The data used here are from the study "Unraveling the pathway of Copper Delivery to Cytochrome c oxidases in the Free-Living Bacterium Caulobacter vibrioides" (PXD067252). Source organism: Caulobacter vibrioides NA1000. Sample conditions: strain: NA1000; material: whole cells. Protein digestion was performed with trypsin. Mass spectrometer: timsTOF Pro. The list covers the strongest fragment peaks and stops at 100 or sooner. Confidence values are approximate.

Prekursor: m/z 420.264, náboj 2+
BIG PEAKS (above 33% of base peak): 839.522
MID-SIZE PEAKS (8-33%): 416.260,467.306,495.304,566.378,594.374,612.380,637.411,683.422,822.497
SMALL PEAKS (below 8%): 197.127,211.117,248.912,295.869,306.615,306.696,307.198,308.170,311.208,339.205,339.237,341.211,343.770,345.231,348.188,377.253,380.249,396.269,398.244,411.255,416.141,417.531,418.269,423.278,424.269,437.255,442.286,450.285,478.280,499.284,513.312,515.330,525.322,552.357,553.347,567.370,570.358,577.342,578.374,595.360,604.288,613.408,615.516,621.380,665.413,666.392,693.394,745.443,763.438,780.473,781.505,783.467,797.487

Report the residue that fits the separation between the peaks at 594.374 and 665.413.
Between the peaks lies a gap of 71.039, matching alanine (A), for which the residue mass is 71.037.

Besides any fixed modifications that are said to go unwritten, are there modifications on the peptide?
No modifications to list.

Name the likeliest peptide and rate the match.
* RAPVAVAR [confident]

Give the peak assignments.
{"211.117": "b(2)-NH3", "306.696": "y(6)(2+)", "308.170": "b(3)-NH3", "339.205": "APVA internal", "345.231": "y(3)", "411.255": "parent-H2O(2+)", "416.260": "y(4)", "424.269": "b(4)", "467.306": "a(5)", "478.280": "b(5)-NH3", "495.304": "b(5)", "515.330": "y(5)", "566.378": "a(6)", "577.342": "b(6)-NH3", "594.374": "b(6)", "595.360": "y(6)-NH3", "612.380": "y(6)", "665.413": "b(7)", "666.392": "y(7)-NH3", "683.422": "y(7)", "839.522": "parent"}